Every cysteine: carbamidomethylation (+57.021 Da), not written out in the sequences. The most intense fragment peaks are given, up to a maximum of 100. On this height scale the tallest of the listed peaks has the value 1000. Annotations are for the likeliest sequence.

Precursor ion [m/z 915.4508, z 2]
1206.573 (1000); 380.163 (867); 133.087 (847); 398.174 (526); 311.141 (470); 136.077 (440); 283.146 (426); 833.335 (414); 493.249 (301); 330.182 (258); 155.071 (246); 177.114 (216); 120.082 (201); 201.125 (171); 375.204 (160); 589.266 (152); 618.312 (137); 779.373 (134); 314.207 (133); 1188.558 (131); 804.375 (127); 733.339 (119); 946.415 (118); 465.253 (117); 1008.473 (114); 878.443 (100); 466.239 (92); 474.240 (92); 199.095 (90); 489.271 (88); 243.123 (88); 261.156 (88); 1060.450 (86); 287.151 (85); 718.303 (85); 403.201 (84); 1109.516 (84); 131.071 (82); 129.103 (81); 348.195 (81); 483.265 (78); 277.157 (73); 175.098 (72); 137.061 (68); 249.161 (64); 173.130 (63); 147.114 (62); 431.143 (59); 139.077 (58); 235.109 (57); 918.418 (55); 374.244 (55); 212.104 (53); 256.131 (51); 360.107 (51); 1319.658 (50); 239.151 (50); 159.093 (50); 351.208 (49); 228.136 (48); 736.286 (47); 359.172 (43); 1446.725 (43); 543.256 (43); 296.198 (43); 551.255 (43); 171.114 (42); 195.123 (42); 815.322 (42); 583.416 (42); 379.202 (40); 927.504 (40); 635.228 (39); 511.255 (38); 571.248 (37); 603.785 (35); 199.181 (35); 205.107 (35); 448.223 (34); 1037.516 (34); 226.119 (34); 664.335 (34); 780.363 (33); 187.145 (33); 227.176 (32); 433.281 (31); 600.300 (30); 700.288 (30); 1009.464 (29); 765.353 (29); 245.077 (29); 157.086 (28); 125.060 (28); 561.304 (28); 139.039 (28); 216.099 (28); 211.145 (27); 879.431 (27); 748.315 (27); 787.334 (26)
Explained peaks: y11 = 1206.573, b3-H2O = 380.163, b3 = 398.174, b2 = 311.141, immonium Y = 136.077, a2 = 283.146, b4-H2O = 493.249, internal FSL-H2O = 330.182, immonium F = 120.082, internal SL = 201.125, internal PTGFAD = 589.266, y5 = 618.312, y11-H2O = 1188.558, y7 = 804.375, y6 = 733.339, y9 = 1008.473, internal PTGFA = 474.240, y4 = 489.271, y2 = 261.156, internal PTGF = 403.201, y10 = 1109.516, y1-H2O = 129.103, internal FSL = 348.195, a4 = 483.265, internal SL-CO = 173.130, y1 = 147.114, internal ADED = 431.143, internal FS = 235.109, y3 = 374.244, internal PTG = 256.131, internal DED = 360.107, y12 = 1319.658, internal IN = 228.136, b4 = 511.255, y11++ = 603.785, internal LI-CO = 199.181, internal LI = 227.176, y5-H2O = 600.300, internal DE = 245.077, internal IP = 211.145
Putative peptide: YFSLIPTGFADEDINK, 99%
Modified residues: none
Formula: C85H124N18O27
Calculated monoisotopic mass: 1828.8883 Da
Precursor mass error: -0.7 ppm
Bonds covered: 13 of 15
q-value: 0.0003
From protein: Ethanolamine kinase 1 (ETNK1, Q9HBU6)
Location: 259-274
Species: Homo sapiens

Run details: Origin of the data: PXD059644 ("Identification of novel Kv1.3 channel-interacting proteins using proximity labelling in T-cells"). Biological source: Homo sapiens. Proximity-labelling proteomics to find proteins interacting with the Kv1.3 potassium channel in Jurkat T cells. TurboID was fused to the N or C terminus of Kv1.3, or to a C-terminal fusion lacking the PDZ-binding motif, and stably expressed. Biotinylated proteins (streptavidin pull-down) and whole-cell proteomes were compared with untransduced control cells (n=3 per group). Experimental condition: strain: Jurkat clone E6-1; material: cells; medium: RPMI-1640 with 10% FBS. The protease used was trypsin. Acquired on Q Exactive. Fragment peaks have been charge-reduced to 1+ wherever their charge could be determined.